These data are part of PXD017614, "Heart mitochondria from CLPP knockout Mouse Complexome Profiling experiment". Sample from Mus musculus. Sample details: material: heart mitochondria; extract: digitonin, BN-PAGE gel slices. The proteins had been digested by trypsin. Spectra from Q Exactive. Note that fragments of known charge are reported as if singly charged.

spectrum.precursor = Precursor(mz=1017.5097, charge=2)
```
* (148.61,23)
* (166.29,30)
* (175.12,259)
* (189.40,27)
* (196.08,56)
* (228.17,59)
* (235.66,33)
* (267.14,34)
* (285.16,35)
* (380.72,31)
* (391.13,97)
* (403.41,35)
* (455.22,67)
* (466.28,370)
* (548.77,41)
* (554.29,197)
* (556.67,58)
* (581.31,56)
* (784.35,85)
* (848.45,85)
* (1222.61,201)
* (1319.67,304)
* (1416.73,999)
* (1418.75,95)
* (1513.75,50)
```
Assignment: VKQDM[+15.9949]PPPGGYGPIDYKR
ID confidence: high
Mods: oxidation on M5
Chemical formula: C91H140N24O27S
Calculated monoisotopic mass: 2033.0040 Da
Mass error: +0.4 ppm
Share of listed intensity explained: 79%
Backbone bonds with an ion: 8 of 17
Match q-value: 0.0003
Source protein: NADH dehydrogenase [ubiquinone] 1 alpha subcomplex subunit 13 (Ndufa13, Q9ERS2)
Location: 6-23
Organism: Mus musculus
Order taken from the database: V1-K2, Q3-M5, P8-Y11, G12-I14, Y16-K17
Peak annotations: 175.12: y1, 466.28: y3, 581.31: y4, 848.45: y7, 1222.61: y11, 1319.67: y12, 1416.73: y13, 228.17: b2, 554.29: b5-CH4SO, 391.13: internal QDM[+15.9949]